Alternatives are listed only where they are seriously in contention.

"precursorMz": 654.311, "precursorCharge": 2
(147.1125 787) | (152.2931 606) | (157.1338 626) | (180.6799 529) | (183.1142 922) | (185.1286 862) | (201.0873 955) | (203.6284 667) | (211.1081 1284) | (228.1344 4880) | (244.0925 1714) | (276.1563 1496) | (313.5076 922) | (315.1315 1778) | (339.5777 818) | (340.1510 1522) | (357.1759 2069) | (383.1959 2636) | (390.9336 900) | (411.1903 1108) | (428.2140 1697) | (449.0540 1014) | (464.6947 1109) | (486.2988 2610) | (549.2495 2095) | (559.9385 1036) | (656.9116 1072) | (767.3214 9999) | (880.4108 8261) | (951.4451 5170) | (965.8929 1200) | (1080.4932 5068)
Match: LNEALSMSDAEK, firm
Modifications: none | Chemical formula: C53H90N14O22S | Monoisotopic mass: 1306.6075 Da | Cleavages seen: 7 of 11 | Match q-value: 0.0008 | Species: Arabidopsis thaliana | Measured neutral mass: 1306.607 Da | Peptide ends: one end was not made by the enzyme | Residues whose order the peaks leave open: L1-N2, S6-M7, S8-A10
Annotated peaks: 147.1125 y1; 157.1338 internal AL-CO; 185.1286 internal AL; 201.0873 internal EA; 211.1081 b2-NH3; 228.1344 b2; 244.0925 internal NE; 276.1563 y2; 315.1315 internal NEA; 340.1510 b3-NH3; 357.1759 b3; 411.1903 b4-NH3; 428.2140 b4; 549.2495 y5; 767.3214 y7; 880.4108 y8; 951.4451 y9; 1080.4932 y10

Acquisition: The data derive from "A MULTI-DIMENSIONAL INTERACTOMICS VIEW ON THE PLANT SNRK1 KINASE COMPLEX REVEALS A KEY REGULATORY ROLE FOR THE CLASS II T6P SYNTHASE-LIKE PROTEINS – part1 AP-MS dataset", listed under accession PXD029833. The sample analysed here came from Arabidopsis thaliana. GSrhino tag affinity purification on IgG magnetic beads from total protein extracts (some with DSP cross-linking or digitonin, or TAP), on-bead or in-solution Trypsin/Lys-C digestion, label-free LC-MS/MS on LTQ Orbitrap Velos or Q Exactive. The digestion used trypsin.